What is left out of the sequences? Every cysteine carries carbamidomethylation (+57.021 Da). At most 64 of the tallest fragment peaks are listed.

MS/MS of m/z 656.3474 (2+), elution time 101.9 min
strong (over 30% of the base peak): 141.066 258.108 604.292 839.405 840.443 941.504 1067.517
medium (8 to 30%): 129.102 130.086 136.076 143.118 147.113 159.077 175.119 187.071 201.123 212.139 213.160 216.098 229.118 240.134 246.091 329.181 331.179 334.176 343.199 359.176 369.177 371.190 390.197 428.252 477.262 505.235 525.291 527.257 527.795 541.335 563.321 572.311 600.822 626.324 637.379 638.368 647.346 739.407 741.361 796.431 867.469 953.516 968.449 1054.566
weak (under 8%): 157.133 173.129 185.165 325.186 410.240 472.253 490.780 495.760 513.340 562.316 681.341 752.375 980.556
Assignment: ADALTTIVHQDK (secure, 99%)
Precursor error: -2.1 ppm; Bonds covered: 8 of 11; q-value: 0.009; Observed mass: 1310.680 Da
Peak identities:
m/z 147.113: y1+
m/z 390.197: y3+
m/z 527.257: y4+
m/z 626.324: y5+
m/z 739.407: y6+
m/z 941.504: y8+
m/z 527.795: y9++
m/z 563.321: y10++
m/z 187.071: b2+
m/z 258.108: b3+
m/z 371.190: b4+
m/z 129.102: y1-H2O+
m/z 130.086: y1-NH3+
m/z 159.077: a2+
m/z 343.199: a4+
m/z 647.346: parent-H2O++

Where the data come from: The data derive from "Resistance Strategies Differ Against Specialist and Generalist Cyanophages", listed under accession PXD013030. Recorded for this sample: organism: Synechococcus; treatment: uninfected. Enzyme used for proteolysis: trypsin. The mass spectrometer used was Q Exactive, with HCD as the fragmentation method.